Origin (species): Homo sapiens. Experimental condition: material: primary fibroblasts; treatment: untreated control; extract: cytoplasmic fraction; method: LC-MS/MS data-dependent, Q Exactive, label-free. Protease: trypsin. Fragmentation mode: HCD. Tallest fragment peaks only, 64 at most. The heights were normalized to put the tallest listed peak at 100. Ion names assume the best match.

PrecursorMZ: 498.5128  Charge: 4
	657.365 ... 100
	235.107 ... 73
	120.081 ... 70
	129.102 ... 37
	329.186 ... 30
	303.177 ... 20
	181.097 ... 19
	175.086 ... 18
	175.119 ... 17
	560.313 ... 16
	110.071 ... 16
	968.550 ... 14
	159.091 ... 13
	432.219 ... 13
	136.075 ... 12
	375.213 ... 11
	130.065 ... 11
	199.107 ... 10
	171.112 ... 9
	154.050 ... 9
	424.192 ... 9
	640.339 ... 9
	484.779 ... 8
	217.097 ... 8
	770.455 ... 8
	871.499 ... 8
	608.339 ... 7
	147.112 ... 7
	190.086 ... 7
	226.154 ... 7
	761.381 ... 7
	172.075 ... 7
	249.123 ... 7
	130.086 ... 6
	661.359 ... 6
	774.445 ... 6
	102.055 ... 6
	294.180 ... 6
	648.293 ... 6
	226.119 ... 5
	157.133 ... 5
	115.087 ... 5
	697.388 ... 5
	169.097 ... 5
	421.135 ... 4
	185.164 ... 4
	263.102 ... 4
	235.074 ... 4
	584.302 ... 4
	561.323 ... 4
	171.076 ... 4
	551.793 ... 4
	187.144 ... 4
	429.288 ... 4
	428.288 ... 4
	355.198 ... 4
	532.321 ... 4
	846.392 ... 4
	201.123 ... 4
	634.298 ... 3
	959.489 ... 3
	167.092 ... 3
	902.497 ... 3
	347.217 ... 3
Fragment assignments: 102.055 immonium E, 120.081 immonium F, 171.112 PT-CO internal, 175.119 y1, 181.097 PT-H2O internal, 199.107 PT internal, 226.154 PK internal, 235.074 SM(+15.99) internal, 235.107 a2, 263.102 b2, 303.177 y2, 329.186 y5²⁺, 355.198 PKE internal, 421.135 SM(+15.99)AD internal, 432.219 y3, 484.779 y8²⁺, 560.313 y4, 640.339 y5-NH3, 657.365 y5, 770.455 y6, 846.392 b8-CH4SO, 871.499 y7, 968.550 y8
ID: DFSM(+15.99)ADKVLPTIPKEQR (confident, 99%)
Molecular formula: C87H143N23O28S
Monoisotopic mass: 1990.0194 Da
Cleavages seen: 9 of 16
Species: Homo sapiens
Precursor neutral mass: 1990.022 Da
Order taken from the database: D1-F2, S3-L9